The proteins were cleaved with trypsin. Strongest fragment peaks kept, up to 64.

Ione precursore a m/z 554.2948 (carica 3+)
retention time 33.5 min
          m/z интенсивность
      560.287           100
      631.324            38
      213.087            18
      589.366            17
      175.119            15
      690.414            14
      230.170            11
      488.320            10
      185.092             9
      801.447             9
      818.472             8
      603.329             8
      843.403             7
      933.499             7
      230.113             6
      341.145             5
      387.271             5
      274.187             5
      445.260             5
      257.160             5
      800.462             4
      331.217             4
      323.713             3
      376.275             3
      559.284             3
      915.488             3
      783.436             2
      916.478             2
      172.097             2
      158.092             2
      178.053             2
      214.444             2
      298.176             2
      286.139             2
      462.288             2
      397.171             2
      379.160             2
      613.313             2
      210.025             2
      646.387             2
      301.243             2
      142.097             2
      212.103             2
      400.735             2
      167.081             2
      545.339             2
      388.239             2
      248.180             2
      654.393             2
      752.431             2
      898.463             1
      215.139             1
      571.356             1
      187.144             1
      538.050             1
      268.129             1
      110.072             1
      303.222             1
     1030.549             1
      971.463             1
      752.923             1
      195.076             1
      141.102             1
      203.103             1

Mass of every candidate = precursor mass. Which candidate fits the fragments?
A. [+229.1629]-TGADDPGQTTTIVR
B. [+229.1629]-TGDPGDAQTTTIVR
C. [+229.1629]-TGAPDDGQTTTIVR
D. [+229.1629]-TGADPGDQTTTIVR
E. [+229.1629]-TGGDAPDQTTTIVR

E, peptide [+229.1629]-TGGDAPDQTTTIVR. Matched b and y ions by option: 11 for A, 12 for B, 11 for C, 12 for D and 16 for E.

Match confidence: confident, 99%
Marked peaks: {"y1-NH3": 158.092, "y1": 175.119, "PD-CO internal": 185.092, "TI-CO internal": 187.144, "TT internal": 203.103, "QT-H2O internal": 212.103, "PD internal": 213.087, "TI internal": 215.139, "QT internal": 230.113, "whole tag": 230.170, "y2-NH3": 257.160, "y2": 274.187, "a1": 303.222, "b1": 331.217, "PDQ internal": 341.145, "y3": 387.271, "b2": 388.239, "y7-H2O(2+)": 400.735, "b3": 445.260, "y4": 488.320, "b4": 560.287, "y5-H2O": 571.356, "y5": 589.366, "a5": 603.329, "b5-H2O": 613.313, "b5": 631.324, "y6": 690.414, "y7-H2O": 800.462, "y7-NH3": 801.447, "y7": 818.472, "b7": 843.403, "y8-H2O": 915.488, "y8-NH3": 916.478, "y8": 933.499, "b8": 971.463, "y9": 1030.549}